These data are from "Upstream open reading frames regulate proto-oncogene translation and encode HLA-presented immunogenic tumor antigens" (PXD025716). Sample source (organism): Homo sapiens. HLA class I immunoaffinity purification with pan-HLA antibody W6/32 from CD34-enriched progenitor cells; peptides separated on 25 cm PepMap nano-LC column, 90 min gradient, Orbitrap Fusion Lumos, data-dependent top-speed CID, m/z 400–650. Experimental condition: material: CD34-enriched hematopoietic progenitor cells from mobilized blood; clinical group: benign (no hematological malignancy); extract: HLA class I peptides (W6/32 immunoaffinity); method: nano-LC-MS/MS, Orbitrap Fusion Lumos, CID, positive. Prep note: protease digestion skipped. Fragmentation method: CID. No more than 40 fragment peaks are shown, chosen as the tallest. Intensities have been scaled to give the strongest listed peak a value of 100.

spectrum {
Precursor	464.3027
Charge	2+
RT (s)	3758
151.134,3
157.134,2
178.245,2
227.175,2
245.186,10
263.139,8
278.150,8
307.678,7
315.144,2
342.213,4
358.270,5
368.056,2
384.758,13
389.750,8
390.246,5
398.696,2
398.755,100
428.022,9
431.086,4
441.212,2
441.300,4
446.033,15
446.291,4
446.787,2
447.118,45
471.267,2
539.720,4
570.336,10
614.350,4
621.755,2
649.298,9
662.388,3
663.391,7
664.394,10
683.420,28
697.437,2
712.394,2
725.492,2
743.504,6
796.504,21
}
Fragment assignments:
  245.19 y2 +II
  358.27 y3 +L
  471.27 b4
  570.34 b5 +V
  683.42 b6 +L
  342.21 b6²⁺
  796.50 b7 +I
  398.76 b7²⁺
  227.18 y2-H2O
  389.75 b7-H2O²⁺
  390.25 b7-NH3²⁺
Matches:
#1 GERKVLII (55%)
#2 NRSIVLLL (20%)
More than one peptide fits the precursor and some of the fragments.